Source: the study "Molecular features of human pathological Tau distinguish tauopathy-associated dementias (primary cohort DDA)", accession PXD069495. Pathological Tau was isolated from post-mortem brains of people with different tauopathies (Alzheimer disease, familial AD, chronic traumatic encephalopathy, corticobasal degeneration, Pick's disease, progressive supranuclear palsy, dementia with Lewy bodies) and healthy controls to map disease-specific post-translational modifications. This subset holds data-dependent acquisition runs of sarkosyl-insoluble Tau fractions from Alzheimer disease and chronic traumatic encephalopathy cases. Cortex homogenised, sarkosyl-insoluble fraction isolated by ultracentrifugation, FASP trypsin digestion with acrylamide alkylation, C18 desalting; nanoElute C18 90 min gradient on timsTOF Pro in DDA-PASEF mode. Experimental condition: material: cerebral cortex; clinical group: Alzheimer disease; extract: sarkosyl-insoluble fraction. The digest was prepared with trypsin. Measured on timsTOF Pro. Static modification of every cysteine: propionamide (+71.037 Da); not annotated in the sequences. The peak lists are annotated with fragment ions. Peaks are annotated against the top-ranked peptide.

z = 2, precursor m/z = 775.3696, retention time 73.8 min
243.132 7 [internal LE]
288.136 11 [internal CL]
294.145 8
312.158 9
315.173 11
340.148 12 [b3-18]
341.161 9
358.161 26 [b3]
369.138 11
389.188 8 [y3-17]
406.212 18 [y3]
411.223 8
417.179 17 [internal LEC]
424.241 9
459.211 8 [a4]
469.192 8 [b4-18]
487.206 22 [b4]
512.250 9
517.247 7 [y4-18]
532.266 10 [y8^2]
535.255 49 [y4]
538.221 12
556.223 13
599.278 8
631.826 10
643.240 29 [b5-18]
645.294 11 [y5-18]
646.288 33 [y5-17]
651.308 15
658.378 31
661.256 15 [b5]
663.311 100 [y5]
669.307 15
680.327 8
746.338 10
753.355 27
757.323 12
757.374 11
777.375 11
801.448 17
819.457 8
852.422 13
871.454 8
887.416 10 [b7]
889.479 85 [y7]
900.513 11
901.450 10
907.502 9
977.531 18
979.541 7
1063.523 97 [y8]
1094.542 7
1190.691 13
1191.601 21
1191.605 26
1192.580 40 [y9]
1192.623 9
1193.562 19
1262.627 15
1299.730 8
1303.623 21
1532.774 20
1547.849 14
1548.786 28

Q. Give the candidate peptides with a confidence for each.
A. EDLECLIQEQMK
ID confidence: confident, 99%

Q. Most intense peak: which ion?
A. m/z 663.311 is due to y5, that is, the last 5 residues (QEQMK), charge 1+.

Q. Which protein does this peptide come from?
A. Gamma-adducin (ADD3, Q9UEY8), residues 69 to 80.